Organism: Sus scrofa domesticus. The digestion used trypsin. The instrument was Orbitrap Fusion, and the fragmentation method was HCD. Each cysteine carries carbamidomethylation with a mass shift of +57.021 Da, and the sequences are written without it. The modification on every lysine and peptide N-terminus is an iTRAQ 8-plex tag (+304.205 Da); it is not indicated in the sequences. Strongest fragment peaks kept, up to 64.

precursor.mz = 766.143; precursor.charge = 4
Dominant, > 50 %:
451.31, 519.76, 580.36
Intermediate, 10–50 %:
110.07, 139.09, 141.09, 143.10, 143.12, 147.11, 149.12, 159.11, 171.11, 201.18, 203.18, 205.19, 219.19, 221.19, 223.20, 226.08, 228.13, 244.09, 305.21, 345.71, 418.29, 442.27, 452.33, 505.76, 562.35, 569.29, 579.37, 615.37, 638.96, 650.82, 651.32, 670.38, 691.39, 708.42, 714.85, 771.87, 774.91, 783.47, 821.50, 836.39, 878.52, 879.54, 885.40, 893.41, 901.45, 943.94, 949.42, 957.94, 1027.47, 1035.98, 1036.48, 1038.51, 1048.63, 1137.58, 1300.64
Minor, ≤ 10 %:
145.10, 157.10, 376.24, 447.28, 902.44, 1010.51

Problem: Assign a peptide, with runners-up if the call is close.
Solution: HIDCAHVYQNENEVGLGLQEK
Probability: 99%

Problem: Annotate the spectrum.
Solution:
110.07: H immonium
143.12: GL-CO internal
157.10: VG internal
171.11: GL internal
226.08: NE-H2O internal
228.13: GLG internal
244.09: NE internal
345.71: y3-H2O++
442.27: b1
451.31: y1
519.76: b6++
562.35: y2-H2O
569.29: b7++
580.36: y2
638.96: b13+++
650.82: b8++
651.32: b8++ isotope
670.38: b3
691.39: y3-NH3
708.42: y3
714.85: b9++
771.87: b10++
821.50: y4
836.39: b11++
878.52: y5
893.41: b12++
901.45: b5
949.42: b13-NH3++
957.94: b13++
1010.51: a6
1027.47: b15-NH3++
1035.98: b15++
1036.48: b15++ isotope
1038.51: b6
1048.63: y7
1137.58: b7
1300.64: b8